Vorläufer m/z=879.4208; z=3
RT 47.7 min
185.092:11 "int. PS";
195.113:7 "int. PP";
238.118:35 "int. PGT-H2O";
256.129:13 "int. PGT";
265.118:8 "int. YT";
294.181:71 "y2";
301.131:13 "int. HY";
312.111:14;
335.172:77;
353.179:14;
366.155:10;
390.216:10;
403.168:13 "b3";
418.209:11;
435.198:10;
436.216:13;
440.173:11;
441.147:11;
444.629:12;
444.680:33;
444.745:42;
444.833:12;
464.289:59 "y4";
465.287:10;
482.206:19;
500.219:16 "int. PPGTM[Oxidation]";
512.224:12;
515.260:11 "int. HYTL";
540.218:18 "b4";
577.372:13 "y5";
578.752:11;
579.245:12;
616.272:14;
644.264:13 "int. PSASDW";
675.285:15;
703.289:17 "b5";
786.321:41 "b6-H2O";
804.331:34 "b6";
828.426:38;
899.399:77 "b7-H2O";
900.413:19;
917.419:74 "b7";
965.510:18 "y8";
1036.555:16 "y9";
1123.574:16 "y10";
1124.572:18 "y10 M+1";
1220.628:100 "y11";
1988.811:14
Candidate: VE[Methyl]C[Carbamidomethyl]HYTLPPGTM[Oxidation]PSASDWIGIFK
Posterior probability: 70%
Other contenders: VE[Methyl]C[Carbamidomethyl]HYTLPP[Oxidation]GTMPSASDWIGIFK, probability 15%; something else, probability 15%
Protein match: Calcium-binding and coiled-coil domain-containing protein 1 (CALCOCO1, Q9P1Z2)
Organism: Homo sapiens
Observed mass: 2635.241 Da

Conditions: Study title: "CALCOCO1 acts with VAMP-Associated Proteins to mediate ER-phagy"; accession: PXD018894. The material is from Homo sapiens. The sample: strain: Flp-In T-REx HEK293; material: cell lysate; genotype: stable expression of EGFP-CALCOCO1; treatment: bait: EGFP-CALCOCO1; extract: GFP immunoprecipitate. The peptides result from digestion with trypsin. MS2 spectra: HCD, acquired on Q Exactive.